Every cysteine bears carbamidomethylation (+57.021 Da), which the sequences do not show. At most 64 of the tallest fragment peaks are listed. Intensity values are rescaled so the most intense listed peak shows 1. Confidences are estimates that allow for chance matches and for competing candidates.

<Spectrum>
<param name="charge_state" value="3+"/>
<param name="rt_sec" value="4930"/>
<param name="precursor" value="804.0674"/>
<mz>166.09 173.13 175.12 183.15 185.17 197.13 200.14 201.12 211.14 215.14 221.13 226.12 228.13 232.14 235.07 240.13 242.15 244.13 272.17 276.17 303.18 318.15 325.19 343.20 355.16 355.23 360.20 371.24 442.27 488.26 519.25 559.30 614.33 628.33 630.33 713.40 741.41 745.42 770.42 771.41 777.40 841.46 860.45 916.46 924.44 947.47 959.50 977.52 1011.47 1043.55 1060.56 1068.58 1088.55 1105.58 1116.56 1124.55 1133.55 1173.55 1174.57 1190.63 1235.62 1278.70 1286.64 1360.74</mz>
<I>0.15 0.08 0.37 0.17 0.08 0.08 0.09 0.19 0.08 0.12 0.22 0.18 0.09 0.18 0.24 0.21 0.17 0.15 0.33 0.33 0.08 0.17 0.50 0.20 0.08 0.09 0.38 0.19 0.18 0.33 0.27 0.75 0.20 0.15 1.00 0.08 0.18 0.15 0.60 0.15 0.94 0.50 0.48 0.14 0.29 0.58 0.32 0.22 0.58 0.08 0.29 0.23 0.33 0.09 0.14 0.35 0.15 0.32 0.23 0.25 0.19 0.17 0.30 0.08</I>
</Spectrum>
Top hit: DKVVADLGCGTGILSM[Oxidation]FAAQGGAR
Certainty: secure
Other possibilities: none in contention
Mods: oxidation on M16; Monoisotopic mass: 2409.1781 Da; Error: +1.0 ppm; Bond coverage: 16 of 23; Source protein: Protein arginine N-methyltransferase domain-containing protein (MXAN_4412, Q1D440); Stretches of unproven order: D1-K2, A5-D6, G8-G12, G22-A23
Identified fragments: {"internal LS-CO": 173.13, "y1": 175.12, "internal LS": 201.12, "b2-H2O": 226.12, "internal SM[Oxidation]": 235.07, "b2": 244.13, "y3": 303.18, "b3-H2O": 325.19, "b3": 343.20, "y4": 360.20, "b4": 442.27, "y5": 488.26, "y6": 559.30, "b6": 628.33, "y7": 630.33, "b7": 741.41, "y8": 777.40, "y9": 924.44, "y10-CH4SO": 947.47, "y10": 1011.47, "y11-CH4SO": 1060.56, "y11": 1124.55, "b12": 1173.55, "b13": 1286.64}

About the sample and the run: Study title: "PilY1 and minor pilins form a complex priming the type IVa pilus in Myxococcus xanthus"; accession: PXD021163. The biological source of the sample is Myxococcus xanthus DK 1622. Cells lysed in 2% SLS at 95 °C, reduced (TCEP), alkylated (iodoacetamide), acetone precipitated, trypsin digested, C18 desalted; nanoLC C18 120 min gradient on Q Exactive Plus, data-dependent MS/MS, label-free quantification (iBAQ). The sample: strain: DK1622 derivative. The peptides come from proteins digested with trypsin.